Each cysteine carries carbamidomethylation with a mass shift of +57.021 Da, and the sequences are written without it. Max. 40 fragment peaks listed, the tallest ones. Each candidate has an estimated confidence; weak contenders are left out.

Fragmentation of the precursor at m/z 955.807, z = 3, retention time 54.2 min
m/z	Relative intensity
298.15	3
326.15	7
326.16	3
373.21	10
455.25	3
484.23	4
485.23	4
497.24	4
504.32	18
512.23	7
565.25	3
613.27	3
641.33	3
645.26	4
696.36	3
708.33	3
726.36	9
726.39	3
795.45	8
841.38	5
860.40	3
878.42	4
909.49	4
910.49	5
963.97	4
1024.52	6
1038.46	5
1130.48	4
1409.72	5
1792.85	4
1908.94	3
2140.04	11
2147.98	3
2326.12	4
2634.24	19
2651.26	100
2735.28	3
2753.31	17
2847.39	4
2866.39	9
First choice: LTPNNWTLDQCIQTGVDNPGHPFIK (0.90)
Molecular formula: C127H193N35O39S | Theoretical neutral mass: 2864.3916 Da | Intensity explained: 65% | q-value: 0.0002 | Neutral mass: 2864.399 Da | Stretches of unproven order: L1-T2, P3-N5, T7-I12, T14-V16, P19-H21, P22-K25
Explained peaks: 326.15: internal-PNN, 455.25: y8++, 504.32: y4+, 613.27: internal-PNNWT, 641.33: y12++, 696.36: y13-H2O++, 726.36: b6+, 795.45: y7+, 909.49: y8+, 1024.52: y9+, 1409.72: y13+, 1792.85: y16-H2O+, 2140.04: y19+, 2326.12: y20+, 2634.24: y23-NH3+, 2651.26: y23+, 2735.28: y24-NH3+

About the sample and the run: Recorded for this sample: extract: PBS wash with protease inhibitors. The enzyme used for digestion was trypsin. The data come from timsTOF Pro.